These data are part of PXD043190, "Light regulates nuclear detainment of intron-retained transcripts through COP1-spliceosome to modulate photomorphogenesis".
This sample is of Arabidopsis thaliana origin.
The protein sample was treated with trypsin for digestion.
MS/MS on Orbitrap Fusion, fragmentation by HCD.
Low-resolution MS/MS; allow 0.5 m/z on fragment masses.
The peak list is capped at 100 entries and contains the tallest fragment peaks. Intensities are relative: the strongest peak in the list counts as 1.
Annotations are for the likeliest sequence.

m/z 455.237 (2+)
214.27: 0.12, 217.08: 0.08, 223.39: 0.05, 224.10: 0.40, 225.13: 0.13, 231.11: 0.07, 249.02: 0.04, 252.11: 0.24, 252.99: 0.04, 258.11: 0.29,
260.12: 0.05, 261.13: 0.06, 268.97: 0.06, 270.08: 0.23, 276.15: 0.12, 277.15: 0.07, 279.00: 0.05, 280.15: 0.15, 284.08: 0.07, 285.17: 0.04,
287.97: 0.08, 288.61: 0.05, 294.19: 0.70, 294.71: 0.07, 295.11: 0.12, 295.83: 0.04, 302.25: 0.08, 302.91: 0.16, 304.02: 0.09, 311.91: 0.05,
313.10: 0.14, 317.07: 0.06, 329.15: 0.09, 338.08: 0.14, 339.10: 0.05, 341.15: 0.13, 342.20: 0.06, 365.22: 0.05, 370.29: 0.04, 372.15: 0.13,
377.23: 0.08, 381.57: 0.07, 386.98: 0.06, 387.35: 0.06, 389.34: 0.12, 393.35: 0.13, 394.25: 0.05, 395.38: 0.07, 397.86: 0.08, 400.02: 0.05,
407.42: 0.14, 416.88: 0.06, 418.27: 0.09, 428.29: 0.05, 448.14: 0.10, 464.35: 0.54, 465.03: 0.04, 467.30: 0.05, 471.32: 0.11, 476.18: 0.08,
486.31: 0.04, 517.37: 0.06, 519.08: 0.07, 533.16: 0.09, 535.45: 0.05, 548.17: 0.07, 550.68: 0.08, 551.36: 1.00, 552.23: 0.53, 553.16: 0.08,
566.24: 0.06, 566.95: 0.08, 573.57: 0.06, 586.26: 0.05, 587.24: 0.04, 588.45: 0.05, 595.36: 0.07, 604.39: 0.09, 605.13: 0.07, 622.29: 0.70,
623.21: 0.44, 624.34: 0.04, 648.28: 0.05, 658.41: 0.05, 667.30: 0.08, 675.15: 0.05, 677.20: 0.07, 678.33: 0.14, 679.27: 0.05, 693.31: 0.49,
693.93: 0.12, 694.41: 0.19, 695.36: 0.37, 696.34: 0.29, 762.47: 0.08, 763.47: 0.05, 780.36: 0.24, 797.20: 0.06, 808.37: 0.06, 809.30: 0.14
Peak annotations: y2 +FK (294.19) | y3 +L (407.42) | y4 +G (464.35) | y5 +S (551.36) | y6 +A (622.29) | y7 +A (693.31) | y8 +S (780.36) | b2 +ES (217.08) | y3-H2O (389.34) | y6-H2O (604.39) | b3-H2O (270.08) | b4-H2O (341.15) | a3 (260.12) | y2-H2O or y5^2 (276.15)
Peptide: ESAASGLFK, probability 99%
Mods: none; Theoretical neutral mass: 908.4603 Da; Intensity explained: 35%; Backbone bonds with an ion: 7 of 8; Precursor neutral mass: 908.459 Da; Order taken from the database: F8-K9